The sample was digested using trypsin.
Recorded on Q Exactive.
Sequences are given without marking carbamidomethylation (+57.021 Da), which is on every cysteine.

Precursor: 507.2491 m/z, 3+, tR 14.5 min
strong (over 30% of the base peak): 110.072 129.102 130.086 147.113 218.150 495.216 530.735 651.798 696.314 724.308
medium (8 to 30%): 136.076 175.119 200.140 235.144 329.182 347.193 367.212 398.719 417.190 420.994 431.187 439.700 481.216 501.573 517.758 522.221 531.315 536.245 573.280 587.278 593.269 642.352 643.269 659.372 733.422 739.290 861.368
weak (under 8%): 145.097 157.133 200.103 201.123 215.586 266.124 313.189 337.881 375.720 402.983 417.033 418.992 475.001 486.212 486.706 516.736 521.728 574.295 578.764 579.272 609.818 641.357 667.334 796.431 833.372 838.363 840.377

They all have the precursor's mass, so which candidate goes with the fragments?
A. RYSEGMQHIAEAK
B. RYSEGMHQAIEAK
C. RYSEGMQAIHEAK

Option B, RYSEGMHQAIEAK. b and y ions with a match: 12 for A, 16 for B and 10 for C.

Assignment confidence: 99%
Marked peaks:
y1+	147.113
y2+	218.150
y3+	347.193
y5+	531.315
y6+	659.372
y7+	796.431
y7++	398.719
b4+	536.245
b5+	593.269
b6+	724.308
b7+	861.368
b7++	431.187
b8++	495.216
b9++	530.735
b10++	587.278
b11++	651.798
y1-H2O+	129.102
y1-NH3+	130.086
y2-H2O+	200.140
y2-NH3+	201.123
y3-H2O+	329.182
y6-H2O+	641.357
y6-NH3+	642.352
b8-H2O++	486.212
b8-NH3++	486.706
b9-H2O++	521.728
b9-NH3++	522.221
b10-NH3++	578.764
a6+	696.314
a7+	833.372
precursor-NH3+++	501.573
int QA	200.103
int HQ	266.124
int QAI	313.189
H immonium	110.072
Y immonium	136.076